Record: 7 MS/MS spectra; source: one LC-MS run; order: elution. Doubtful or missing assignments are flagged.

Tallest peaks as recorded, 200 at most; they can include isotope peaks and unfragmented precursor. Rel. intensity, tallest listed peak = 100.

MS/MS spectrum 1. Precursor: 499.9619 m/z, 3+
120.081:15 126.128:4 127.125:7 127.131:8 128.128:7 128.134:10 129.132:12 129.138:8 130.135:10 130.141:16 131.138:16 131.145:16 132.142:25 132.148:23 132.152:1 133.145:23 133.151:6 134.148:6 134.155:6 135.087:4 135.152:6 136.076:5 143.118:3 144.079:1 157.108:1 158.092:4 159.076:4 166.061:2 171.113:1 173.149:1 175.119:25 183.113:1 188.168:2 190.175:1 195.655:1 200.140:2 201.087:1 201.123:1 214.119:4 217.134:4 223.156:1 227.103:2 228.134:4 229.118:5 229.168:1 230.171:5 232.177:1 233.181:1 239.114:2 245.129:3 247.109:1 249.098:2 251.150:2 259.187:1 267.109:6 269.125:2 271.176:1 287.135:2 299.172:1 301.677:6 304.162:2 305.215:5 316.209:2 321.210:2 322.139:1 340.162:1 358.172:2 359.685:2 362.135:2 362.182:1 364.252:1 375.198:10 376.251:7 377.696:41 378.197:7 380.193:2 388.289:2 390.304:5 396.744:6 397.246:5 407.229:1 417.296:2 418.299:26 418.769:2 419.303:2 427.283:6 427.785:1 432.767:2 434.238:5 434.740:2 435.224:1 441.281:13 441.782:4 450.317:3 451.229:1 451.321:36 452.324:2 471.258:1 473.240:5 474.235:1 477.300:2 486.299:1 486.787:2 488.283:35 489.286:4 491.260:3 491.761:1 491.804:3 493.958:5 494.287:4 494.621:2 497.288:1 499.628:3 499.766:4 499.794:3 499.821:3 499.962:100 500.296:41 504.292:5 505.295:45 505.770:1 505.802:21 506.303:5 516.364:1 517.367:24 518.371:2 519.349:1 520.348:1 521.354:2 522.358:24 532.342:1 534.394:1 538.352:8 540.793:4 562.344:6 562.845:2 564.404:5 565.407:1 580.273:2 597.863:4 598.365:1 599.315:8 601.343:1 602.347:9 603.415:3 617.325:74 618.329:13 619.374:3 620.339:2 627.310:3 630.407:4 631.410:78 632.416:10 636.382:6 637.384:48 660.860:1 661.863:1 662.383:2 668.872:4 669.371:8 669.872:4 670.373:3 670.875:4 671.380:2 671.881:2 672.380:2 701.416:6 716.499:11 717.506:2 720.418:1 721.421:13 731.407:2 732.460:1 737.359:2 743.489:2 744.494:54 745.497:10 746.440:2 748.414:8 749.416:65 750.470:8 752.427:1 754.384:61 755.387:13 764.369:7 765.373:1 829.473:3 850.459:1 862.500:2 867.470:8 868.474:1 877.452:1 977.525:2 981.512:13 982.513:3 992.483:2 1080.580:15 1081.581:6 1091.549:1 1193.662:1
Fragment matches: 126.128 [reporter ion] | 127.125 [reporter ion] | 127.131 [reporter ion] | 128.128 [reporter ion] | 128.134 [reporter ion] | 129.132 [reporter ion] | 129.138 [reporter ion] | 130.135 [reporter ion] | 130.141 [reporter ion] | 131.138 [reporter ion] | 131.145 [reporter ion] | 132.142 [reporter ion] | 132.148 [reporter ion] | 132.152 [reporter ion] | 133.145 [reporter ion] | 133.151 [reporter ion] | 134.148 [reporter ion] | 134.155 [reporter ion] | 135.152 [reporter ion] | 157.108 [y1-H2O] | 158.092 [y1-NH3] | 175.119 [y1] | 200.140 [int. NI-CO] | 201.087 [int. AE] | 214.119 [int. VN] | 223.156 [int. IH-CO] | 228.134 [int. NI] | 239.114 [int. HE-CO] | 249.098 [int. HE-H2O] | 251.150 [int. IH] | 267.109 [int. HE] | 287.135 [y2-NH3] | 304.162 [y2] | 305.215 [intact tag] | 358.172 [y3-NH3] | 362.182 [int. IHE-H2O] | 375.198 [y3] | 377.696 [y6 2+] | 378.197 [y6 2+ isotope] | 380.193 [int. IHE] | 390.304 [a1] | 418.299 [b1] | 419.303 [b1 isotope] | 432.767 [b5-NH3 2+] | 434.238 [y7 2+] | 434.740 [y7 2+ isotope] | 441.281 [b5 2+] | 441.782 [b5 2+ isotope] | 451.229 [int. HELA] | 471.258 [y4-NH3] | 488.283 [y4] | 489.286 [y4 isotope] | 491.260 [y8 2+] | 491.761 [y8 2+ isotope] | 493.958 [prec-H2O 3+] | 497.288 [b6-NH3 2+] | 499.962 [prec 3+] | 500.296 [prec 3+ isotope] | 517.367 [b2] | 518.371 [b2 isotope] | 540.793 [y9 2+] | 562.344 [b7 2+] | 562.845 [b7 2+ isotope] | 597.863 [b8 2+] | 598.365 [b8 2+ isotope] | 599.315 [y5-H2O] | 603.415 [a3] | 617.325 [y5] | 618.329 [y5 isotope] | 631.410 [b3] | 632.416 [b3 isotope] | 662.383 [b9 2+] | 716.499 [a4] | 717.506 [a4 isotope] | 737.359 [y6-NH3] | 744.494 [b4] | 745.497 [b4 isotope] | 754.384 [y6] | 755.387 [y6 isotope] | 867.470 [y7] | 868.474 [y7 isotope] | 981.512 [y8] | 982.513 [y8 isotope] | 1080.580 [y9] | 1081.581 [y9 isotope]
First choice: (tmtpro)-IVNIHELAER
Chance of being right: 99%
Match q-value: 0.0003
Organism: Mus musculus
Measured neutral mass: 1496.864 Da

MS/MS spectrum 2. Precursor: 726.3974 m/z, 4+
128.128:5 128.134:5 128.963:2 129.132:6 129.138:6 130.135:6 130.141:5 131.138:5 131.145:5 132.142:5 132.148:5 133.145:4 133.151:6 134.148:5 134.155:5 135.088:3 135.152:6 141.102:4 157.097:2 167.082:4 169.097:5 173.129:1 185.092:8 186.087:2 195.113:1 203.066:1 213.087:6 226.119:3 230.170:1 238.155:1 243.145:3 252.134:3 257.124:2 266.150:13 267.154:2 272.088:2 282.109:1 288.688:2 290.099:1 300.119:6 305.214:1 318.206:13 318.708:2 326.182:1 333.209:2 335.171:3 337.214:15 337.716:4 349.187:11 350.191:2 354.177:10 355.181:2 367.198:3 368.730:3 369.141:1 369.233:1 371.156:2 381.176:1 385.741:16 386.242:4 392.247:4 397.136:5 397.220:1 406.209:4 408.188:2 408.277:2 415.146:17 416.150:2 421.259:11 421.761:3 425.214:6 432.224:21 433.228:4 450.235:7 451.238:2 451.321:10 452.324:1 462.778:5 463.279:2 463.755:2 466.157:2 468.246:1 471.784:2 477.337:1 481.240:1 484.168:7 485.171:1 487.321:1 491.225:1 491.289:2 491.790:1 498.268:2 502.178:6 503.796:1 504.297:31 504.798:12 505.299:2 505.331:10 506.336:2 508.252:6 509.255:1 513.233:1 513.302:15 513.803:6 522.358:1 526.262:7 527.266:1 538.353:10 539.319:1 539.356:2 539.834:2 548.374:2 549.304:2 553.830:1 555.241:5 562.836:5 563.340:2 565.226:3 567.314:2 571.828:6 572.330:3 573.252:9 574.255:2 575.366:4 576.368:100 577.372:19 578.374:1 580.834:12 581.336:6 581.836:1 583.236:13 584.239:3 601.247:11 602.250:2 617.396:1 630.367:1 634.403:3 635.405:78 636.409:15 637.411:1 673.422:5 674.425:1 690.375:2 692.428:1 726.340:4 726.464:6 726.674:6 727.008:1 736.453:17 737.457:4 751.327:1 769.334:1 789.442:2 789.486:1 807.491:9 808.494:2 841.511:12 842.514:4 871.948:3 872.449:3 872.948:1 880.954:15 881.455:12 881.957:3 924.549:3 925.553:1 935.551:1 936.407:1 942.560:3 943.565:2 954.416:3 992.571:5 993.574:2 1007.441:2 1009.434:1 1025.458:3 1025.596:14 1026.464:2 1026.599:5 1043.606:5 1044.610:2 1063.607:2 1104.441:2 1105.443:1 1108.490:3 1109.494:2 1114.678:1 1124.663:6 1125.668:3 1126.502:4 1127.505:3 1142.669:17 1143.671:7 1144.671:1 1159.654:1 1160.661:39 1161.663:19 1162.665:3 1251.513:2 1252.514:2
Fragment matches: 128.128 [reporter ion] | 128.134 [reporter ion] | 129.132 [reporter ion] | 129.138 [reporter ion] | 130.135 [reporter ion] | 130.141 [reporter ion] | 131.138 [reporter ion] | 131.145 [reporter ion] | 132.142 [reporter ion] | 132.148 [reporter ion] | 133.145 [reporter ion] | 133.151 [reporter ion] | 134.148 [reporter ion] | 134.155 [reporter ion] | 135.152 [reporter ion] | 305.214 [intact tag] | 318.206 [y3 2+] | 318.708 [y3 2+ isotope] | 392.247 [b1] | 451.321 [y1] | 452.324 [y1 isotope] | 504.297 [y6-H2O 2+] | 504.798 [y6-H2O 2+ isotope] | 505.299 [y6-H2O 2+ 2nd isotope] | 513.302 [y6 2+] | 513.803 [y6 2+ isotope] | 539.319 [b2] | 548.374 [y2] | 553.830 [y7-H2O 2+] | 562.836 [y7 2+] | 563.340 [y7 2+ isotope] | 617.396 [y3-H2O] | 635.405 [y3] | 636.409 [y3 isotope] | 637.411 [y3 2nd isotope] | 1025.596 [y6] | 1026.599 [y6 isotope] | 1124.663 [y7] | 1125.668 [y7 isotope]
First choice: (tmtpro)-SFLDSRHLDHYTVYNLSPK(tmtpro) isolated at M+2
Chance of being right: 40%
Measured neutral mass: 2901.560 Da (M+2 peak)

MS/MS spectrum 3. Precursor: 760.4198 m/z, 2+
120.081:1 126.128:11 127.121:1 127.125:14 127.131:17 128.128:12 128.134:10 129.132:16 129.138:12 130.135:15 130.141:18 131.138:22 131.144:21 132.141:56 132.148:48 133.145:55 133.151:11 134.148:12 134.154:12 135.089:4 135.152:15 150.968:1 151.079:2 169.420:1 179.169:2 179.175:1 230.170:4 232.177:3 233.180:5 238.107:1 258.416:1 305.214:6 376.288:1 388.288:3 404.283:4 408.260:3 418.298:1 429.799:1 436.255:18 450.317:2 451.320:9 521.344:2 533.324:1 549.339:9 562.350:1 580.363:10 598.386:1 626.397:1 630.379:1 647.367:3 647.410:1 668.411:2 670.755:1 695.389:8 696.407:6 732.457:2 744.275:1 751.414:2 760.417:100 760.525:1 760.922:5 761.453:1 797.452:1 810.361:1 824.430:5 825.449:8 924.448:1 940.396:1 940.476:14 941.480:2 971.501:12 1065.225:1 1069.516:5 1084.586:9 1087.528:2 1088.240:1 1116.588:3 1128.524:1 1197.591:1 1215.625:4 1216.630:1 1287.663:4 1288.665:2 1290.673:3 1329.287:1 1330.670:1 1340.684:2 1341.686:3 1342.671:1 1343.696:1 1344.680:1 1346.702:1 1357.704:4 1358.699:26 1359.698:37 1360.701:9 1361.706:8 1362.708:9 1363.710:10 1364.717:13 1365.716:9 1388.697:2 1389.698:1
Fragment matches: 120.081 [immonium F] | 126.128 [reporter ion] | 127.121 [reporter ion] | 127.125 [reporter ion] | 127.131 [reporter ion] | 128.128 [reporter ion] | 128.134 [reporter ion] | 129.132 [reporter ion] | 129.138 [reporter ion] | 130.135 [reporter ion] | 130.141 [reporter ion] | 131.138 [reporter ion] | 131.144 [reporter ion] | 132.141 [reporter ion] | 132.148 [reporter ion] | 133.145 [reporter ion] | 133.151 [reporter ion] | 134.148 [reporter ion] | 134.154 [reporter ion] | 135.152 [reporter ion] | 305.214 [intact tag] | 408.260 [a1] | 436.255 [b1] | 451.320 [y1] | 521.344 [a2] | 549.339 [b2] | 562.350 [y2-H2O] | 580.363 [y2] | 668.411 [a3] | 695.389 [y3] | 696.407 [b3] | 751.414 [prec-H2O 2+] | 760.417 [prec 2+] | 760.922 [prec 2+ isotope] | 797.452 [a4] | 824.430 [y4] | 825.449 [b4] | 940.476 [b5] | 941.480 [b5 isotope] | 971.501 [y5] | 1069.516 [b6] | 1084.586 [y6]
First choice: (tmtpro)-MIFEDEK(tmtpro)
Chance of being right: 99%
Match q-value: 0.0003
Organism: Mus musculus
Measured neutral mass: 1518.825 Da

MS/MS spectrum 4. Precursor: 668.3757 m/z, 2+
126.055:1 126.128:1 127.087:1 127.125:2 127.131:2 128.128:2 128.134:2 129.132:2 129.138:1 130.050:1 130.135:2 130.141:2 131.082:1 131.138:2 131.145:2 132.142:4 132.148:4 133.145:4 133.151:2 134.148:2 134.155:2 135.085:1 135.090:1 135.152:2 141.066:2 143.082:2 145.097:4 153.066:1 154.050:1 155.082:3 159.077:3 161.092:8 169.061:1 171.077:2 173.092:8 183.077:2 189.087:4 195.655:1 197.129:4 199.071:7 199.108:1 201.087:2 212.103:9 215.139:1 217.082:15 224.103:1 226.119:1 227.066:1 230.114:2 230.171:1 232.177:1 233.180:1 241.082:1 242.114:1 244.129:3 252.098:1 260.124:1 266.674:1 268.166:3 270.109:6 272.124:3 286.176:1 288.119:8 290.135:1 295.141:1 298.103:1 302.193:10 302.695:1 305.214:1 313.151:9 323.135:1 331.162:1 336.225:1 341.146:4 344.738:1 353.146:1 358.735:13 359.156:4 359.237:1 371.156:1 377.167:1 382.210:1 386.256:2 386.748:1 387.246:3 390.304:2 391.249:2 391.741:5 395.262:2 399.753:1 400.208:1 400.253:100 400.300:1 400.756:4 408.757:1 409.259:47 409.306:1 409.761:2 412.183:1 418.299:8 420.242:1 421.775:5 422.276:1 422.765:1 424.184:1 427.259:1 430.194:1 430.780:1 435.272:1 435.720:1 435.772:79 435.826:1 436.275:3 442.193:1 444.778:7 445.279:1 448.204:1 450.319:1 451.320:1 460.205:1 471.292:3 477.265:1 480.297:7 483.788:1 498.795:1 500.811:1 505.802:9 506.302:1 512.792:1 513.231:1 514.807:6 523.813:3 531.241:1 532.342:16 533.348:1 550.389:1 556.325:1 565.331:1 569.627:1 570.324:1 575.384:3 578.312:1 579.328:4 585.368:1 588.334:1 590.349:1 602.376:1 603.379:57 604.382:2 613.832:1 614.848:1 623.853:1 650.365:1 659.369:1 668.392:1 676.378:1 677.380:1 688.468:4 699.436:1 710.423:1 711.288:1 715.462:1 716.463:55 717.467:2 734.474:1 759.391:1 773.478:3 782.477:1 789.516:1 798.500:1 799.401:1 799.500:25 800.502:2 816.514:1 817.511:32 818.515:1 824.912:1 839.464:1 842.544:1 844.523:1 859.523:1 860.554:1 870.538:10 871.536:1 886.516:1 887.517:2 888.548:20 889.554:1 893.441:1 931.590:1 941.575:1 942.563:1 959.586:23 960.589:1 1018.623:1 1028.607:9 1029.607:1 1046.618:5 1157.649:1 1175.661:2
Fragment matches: 126.128 [reporter ion] | 127.125 [reporter ion] | 127.131 [reporter ion] | 128.128 [reporter ion] | 128.134 [reporter ion] | 129.132 [reporter ion] | 129.138 [reporter ion] | 130.135 [reporter ion] | 130.141 [reporter ion] | 131.138 [reporter ion] | 131.145 [reporter ion] | 132.142 [reporter ion] | 132.148 [reporter ion] | 133.145 [reporter ion] | 133.151 [reporter ion] | 134.148 [reporter ion] | 134.155 [reporter ion] | 135.152 [reporter ion] | 143.082 [y2-H2O] | 161.092 [y2] | 212.103 [int. AAS-H2O] | 226.119 [int. TAA-H2O] | 230.114 [int. AAS] | 244.129 [int. TAA] | 268.166 [int. ALT-H2O] | 270.109 [int. ASE-H2O] | 272.124 [y3-H2O] | 286.176 [int. ALT] | 288.119 [int. ASE] | 290.135 [y3] | 305.214 [intact tag] | 331.162 [int. TAAS] | 359.156 [y4-H2O] | 377.167 [y4] | 390.304 [a1] | 418.299 [b1] | 430.194 [y5-H2O] | 448.204 [y5] | 532.342 [b2] | 533.348 [b2 isotope] | 575.384 [a3] | 585.368 [b3-H2O] | 603.379 [b3] | 604.382 [b3 isotope] | 659.369 [prec-H2O 2+] | 688.468 [a4] | 699.436 [b4-NH3] | 716.463 [b4] | 717.467 [b4 isotope] | 789.516 [a5] | 799.500 [b5-H2O] | 800.502 [b5-H2O isotope] | 817.511 [b5] | 818.515 [b5 isotope] | 860.554 [a6] | 870.538 [b6-H2O] | 871.536 [b6-H2O isotope] | 888.548 [b6] | 889.554 [b6 isotope] | 931.590 [a7] | 941.575 [b7-H2O] | 942.563 [b7-NH3] | 959.586 [b7] | 960.589 [b7 isotope] | 1018.623 [a8] | 1028.607 [b8-H2O] | 1029.607 [b8-H2O isotope] | 1046.618 [b8] | 1157.649 [b9-H2O] | 1175.661 [b9]
First choice: (tmtpro)-INALTAASEAA
Chance of being right: 99%
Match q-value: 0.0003
Organism: Mus musculus
Measured neutral mass: 1334.737 Da

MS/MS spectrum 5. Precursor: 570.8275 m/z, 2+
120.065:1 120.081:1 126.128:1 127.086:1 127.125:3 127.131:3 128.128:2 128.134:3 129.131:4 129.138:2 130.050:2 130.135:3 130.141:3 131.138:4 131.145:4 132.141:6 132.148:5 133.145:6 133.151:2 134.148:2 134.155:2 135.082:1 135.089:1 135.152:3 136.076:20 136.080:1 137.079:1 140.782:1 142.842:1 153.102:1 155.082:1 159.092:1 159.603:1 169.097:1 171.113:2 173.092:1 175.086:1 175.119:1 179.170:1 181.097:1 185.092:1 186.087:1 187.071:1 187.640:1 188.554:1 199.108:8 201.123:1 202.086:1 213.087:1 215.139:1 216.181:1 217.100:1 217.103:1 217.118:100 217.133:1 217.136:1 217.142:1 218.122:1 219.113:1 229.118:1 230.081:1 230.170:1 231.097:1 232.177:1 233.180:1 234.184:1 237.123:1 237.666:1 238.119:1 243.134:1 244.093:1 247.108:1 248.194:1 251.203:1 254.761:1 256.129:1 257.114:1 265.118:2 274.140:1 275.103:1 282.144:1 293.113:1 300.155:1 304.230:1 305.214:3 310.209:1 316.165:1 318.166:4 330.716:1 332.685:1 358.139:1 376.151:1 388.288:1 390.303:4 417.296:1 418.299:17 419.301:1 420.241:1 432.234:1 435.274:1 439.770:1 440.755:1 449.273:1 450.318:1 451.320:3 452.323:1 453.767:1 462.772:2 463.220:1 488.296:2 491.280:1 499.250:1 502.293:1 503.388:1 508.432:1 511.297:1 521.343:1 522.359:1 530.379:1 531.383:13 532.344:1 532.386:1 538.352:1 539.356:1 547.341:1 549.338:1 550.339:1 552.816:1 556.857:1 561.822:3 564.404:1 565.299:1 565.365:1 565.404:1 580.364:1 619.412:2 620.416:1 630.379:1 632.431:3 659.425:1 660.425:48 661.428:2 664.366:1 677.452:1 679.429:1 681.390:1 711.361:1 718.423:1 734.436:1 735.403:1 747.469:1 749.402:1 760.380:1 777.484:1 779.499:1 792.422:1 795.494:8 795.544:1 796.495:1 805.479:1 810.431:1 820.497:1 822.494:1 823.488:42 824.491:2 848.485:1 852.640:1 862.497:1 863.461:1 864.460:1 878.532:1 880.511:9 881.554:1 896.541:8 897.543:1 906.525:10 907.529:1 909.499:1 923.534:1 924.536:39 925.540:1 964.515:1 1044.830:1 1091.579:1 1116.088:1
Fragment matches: 120.065 [y1] | 126.128 [reporter ion] | 127.125 [reporter ion] | 127.131 [reporter ion] | 128.128 [reporter ion] | 128.134 [reporter ion] | 129.131 [reporter ion] | 129.138 [reporter ion] | 130.135 [reporter ion] | 130.141 [reporter ion] | 131.138 [reporter ion] | 131.145 [reporter ion] | 132.141 [reporter ion] | 132.148 [reporter ion] | 133.145 [reporter ion] | 133.151 [reporter ion] | 134.148 [reporter ion] | 134.155 [reporter ion] | 135.152 [reporter ion] | 136.076 [immonium Y] | 137.079 [immonium Y isotope] | 199.108 [y2-H2O] | 215.139 [int. LE-CO] | 217.118 [y2] | 237.123 [int. YT-CO] | 243.134 [int. LE] | 247.108 [int. YT-H2O] | 265.118 [int. YT] | 275.103 [int. EY-H2O] | 293.113 [int. EY] | 300.155 [y3-H2O] | 305.214 [intact tag] | 318.166 [y3] | 390.303 [a1] | 418.299 [b1] | 419.301 [b1 isotope] | 463.220 [y4-H2O] | 503.388 [a2] | 531.383 [b2] | 532.386 [b2 isotope] | 561.822 [prec-H2O 2+] | 632.431 [a3] | 660.425 [b3] | 661.428 [b3 isotope] | 795.494 [a4] | 796.495 [a4 isotope] | 805.479 [b4-H2O] | 823.488 [b4] | 824.491 [b4 isotope] | 896.541 [a5] | 897.543 [a5 isotope] | 906.525 [b5-H2O] | 907.529 [b5-H2O isotope] | 924.536 [b5] | 925.540 [b5 isotope]
First choice: (tmtpro)-LLEYTPT
Chance of being right: 95%
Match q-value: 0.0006
Measured neutral mass: 1139.640 Da

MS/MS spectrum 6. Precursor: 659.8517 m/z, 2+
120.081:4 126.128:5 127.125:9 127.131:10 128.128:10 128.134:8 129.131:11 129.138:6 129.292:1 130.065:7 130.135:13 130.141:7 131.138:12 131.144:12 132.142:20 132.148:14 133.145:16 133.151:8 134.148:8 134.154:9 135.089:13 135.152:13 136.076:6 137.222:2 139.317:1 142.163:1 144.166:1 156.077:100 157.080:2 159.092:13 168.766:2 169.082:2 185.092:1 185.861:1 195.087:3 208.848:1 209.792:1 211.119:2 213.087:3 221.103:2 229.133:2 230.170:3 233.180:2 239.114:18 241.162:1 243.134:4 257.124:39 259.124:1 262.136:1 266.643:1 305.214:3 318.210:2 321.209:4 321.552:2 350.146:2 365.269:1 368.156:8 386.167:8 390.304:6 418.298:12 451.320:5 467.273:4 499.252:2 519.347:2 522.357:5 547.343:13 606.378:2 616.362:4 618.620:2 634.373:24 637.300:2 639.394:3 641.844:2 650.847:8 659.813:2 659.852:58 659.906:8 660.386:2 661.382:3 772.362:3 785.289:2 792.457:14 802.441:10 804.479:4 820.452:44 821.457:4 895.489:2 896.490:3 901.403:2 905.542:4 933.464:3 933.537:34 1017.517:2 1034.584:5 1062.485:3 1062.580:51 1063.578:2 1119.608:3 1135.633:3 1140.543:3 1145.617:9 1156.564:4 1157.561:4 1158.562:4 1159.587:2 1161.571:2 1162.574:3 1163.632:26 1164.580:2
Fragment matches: 126.128 [reporter ion] | 127.125 [reporter ion] | 127.131 [reporter ion] | 128.128 [reporter ion] | 128.134 [reporter ion] | 129.131 [reporter ion] | 129.138 [reporter ion] | 130.135 [reporter ion] | 130.141 [reporter ion] | 131.138 [reporter ion] | 131.144 [reporter ion] | 132.142 [reporter ion] | 132.148 [reporter ion] | 133.145 [reporter ion] | 133.151 [reporter ion] | 134.148 [reporter ion] | 134.154 [reporter ion] | 135.152 [reporter ion] | 156.077 [y1] | 157.080 [y1 isotope] | 159.092 [immonium W] | 239.114 [y2-H2O] | 243.134 [int. LE] | 257.124 [y2] | 305.214 [intact tag] | 368.156 [y3-H2O] | 386.167 [y3] | 390.304 [a1] | 418.298 [b1] | 499.252 [y4] | 519.347 [a2] | 547.343 [b2] | 606.378 [a3] | 616.362 [b3-H2O] | 634.373 [b3] | 650.847 [prec-H2O 2+] | 659.852 [prec 2+] | 772.362 [y6] | 792.457 [a4] | 802.441 [b4-H2O] | 820.452 [b4] | 821.457 [b4 isotope] | 901.403 [y7] | 905.542 [a5] | 933.537 [b5] | 1034.584 [a6] | 1062.580 [b6] | 1063.578 [b6 isotope] | 1135.633 [a7] | 1145.617 [b7-H2O] | 1163.632 [b7]
First choice: (tmtpro)-IESWLETH
Chance of being right: 99%
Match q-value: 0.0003
Organism: Mus musculus
Measured neutral mass: 1317.689 Da

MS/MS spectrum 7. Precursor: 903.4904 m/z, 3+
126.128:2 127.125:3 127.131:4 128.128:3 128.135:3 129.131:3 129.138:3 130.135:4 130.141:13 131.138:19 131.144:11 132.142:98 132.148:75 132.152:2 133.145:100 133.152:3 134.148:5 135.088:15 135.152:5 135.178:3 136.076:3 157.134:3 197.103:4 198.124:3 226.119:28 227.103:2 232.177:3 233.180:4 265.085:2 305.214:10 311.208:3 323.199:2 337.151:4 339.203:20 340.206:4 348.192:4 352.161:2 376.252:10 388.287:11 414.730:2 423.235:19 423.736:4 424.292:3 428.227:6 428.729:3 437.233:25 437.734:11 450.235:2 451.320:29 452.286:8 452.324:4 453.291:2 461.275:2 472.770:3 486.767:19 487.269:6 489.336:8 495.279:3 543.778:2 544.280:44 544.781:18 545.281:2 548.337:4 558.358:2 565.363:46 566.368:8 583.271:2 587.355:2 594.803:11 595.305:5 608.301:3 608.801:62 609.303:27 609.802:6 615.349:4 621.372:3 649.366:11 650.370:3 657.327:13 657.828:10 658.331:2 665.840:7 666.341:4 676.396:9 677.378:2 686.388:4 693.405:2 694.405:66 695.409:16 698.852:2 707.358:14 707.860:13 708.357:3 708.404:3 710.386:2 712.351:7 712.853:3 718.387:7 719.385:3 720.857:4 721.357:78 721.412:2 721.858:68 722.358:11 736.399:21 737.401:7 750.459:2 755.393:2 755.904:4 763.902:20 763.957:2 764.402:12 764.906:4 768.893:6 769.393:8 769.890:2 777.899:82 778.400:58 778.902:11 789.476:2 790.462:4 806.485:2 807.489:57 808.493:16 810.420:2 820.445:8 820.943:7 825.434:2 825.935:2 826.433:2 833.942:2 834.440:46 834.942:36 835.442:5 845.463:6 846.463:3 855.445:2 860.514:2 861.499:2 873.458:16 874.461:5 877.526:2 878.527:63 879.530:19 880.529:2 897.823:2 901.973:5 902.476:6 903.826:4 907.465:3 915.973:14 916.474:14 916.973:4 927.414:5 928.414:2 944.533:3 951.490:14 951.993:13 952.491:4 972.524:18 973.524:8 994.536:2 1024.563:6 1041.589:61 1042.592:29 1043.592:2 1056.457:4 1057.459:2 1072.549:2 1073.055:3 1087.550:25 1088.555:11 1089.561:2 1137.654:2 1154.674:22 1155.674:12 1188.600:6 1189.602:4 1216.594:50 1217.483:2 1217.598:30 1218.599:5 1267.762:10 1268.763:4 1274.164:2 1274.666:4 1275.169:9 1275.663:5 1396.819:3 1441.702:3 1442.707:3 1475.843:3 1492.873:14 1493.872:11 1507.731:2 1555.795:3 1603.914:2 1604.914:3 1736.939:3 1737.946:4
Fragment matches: 126.128 [reporter ion] | 127.125 [reporter ion] | 127.131 [reporter ion] | 128.128 [reporter ion] | 128.135 [reporter ion] | 129.131 [reporter ion] | 129.138 [reporter ion] | 130.135 [reporter ion] | 130.141 [reporter ion] | 131.138 [reporter ion] | 131.144 [reporter ion] | 132.142 [reporter ion] | 132.148 [reporter ion] | 132.152 [reporter ion] | 133.145 [reporter ion] | 133.152 [reporter ion] | 134.148 [reporter ion] | 135.152 [reporter ion] | 136.076 [immonium Y] | 198.124 [int. PQ-CO] | 226.119 [int. PQ] | 227.103 [int. EP] | 305.214 [intact tag] | 339.203 [int. PQL] | 340.206 [int. PQL isotope] | 348.192 [int. LYA] | 352.161 [int. HVD] | 376.252 [b1] | 428.227 [b5-H2O 2+] | 428.729 [b5-H2O 2+ isotope] | 437.233 [b5 2+] | 437.734 [b5 2+ isotope] | 451.320 [y1] | 452.286 [int. PQLL] | 452.324 [y1 isotope] | 453.291 [int. PQLL isotope] | 461.275 [int. LLYA] | 486.767 [b6 2+] | 487.269 [b6 2+ isotope] | 489.336 [b2] | 544.280 [b7 2+] | 544.781 [b7 2+ isotope] | 545.281 [b7 2+ 2nd isotope] | 548.337 [y2-NH3] | 565.363 [y2] | 566.368 [y2 isotope] | 608.801 [b8 2+] | 609.303 [b8 2+ isotope] | 609.802 [b8 2+ 2nd isotope] | 615.349 [int. PQLLY] | 621.372 [a3] | 649.366 [b3] | 650.370 [b3 isotope] | 657.327 [b9 2+] | 657.828 [b9 2+ isotope] | 658.331 [b9 2+ 2nd isotope] | 676.396 [y3-H2O] | 677.378 [y3-NH3] | 686.388 [int. PQLLYA] | 694.405 [y3] | 695.409 [y3 isotope] | 708.404 [a4] | 712.351 [b10-H2O 2+] | 712.853 [b10-H2O 2+ isotope] | 718.387 [b4-H2O] | 719.385 [b4-H2O isotope] | 721.357 [b10 2+] | 721.858 [b10 2+ isotope] | 722.358 [b10 2+ 2nd isotope] | 736.399 [b4] | 737.401 [b4 isotope] | 768.893 [b11-H2O 2+] | 769.393 [b11-NH3 2+] | 769.890 [b11-NH3 2+ isotope] | 777.899 [b11 2+] | 778.400 [b11 2+ isotope] | 778.902 [b11 2+ 2nd isotope] | 789.476 [y4-H2O] | 790.462 [y4-NH3] | 807.489 [y4] | 808.493 [y4 isotope] | 825.434 [b12-H2O 2+] | 825.935 [b12-NH3 2+] | 826.433 [b12-NH3 2+ isotope] | 834.440 [b12 2+] | 834.942 [b12 2+ isotope] | 835.442 [b12 2+ 2nd isotope] | 845.463 [a5] | 846.463 [a5 isotope] | 855.445 [b5-H2O] | 860.514 [y5-H2O] | 861.499 [y5-NH3] | 873.458 [b5] | 874.461 [b5 isotope] | 878.527 [y5] | 879.530 [y5 isotope] | 880.529 [y5 2nd isotope] | 897.823 [prec-NH3 3+] | 907.465 [b13-NH3 2+] | 915.973 [b13 2+] | 916.474 [b13 2+ isotope] | 916.973 [b13 2+ 2nd isotope] | 944.533 [a6] | 951.490 [b14 2+] | 951.993 [b14 2+ isotope] | 952.491 [b14 2+ 2nd isotope] | 972.524 [b6] | 973.524 [b6 isotope] | 1024.563 [y6-NH3] | 1041.589 [y6] | 1042.592 [y6 isotope] | 1043.592 [y6 2nd isotope] | 1072.549 [b16 2+] | 1073.055 [b16 2+ isotope] | 1087.550 [b7] | 1088.555 [b7 isotope] | 1089.561 [b7 2nd isotope] | 1137.654 [y7-NH3] | 1154.674 [y7] | 1155.674 [y7 isotope] | 1188.600 [a8] | 1189.602 [a8 isotope] | 1216.594 [b8] | 1217.598 [b8 isotope] | 1218.599 [b8 2nd isotope] | 1267.762 [y8] | 1268.763 [y8 isotope] | 1441.702 [b10] | 1442.707 [b10 isotope] | 1475.843 [y10-NH3] | 1492.873 [y10] | 1493.872 [y10 isotope] | 1603.914 [y11-H2O] | 1604.914 [y11-H2O isotope] | 1736.939 [y12] | 1737.946 [y12 isotope]
First choice: (tmtpro)-ALC(cam)SHVDEPQLLYAIENK(tmtpro)
Chance of being right: 99%
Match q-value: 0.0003
Organism: Mus musculus
Measured neutral mass: 2707.449 Da

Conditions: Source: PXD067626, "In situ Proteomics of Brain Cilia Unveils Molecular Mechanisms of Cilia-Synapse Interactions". The sample originates from Mus musculus. Conditions of this sample: extract: streptavidin-enriched biotinylated proteins; fraction: fraction 5. Peptides were produced with trypsin as the protease. Fragmentation type: HCD.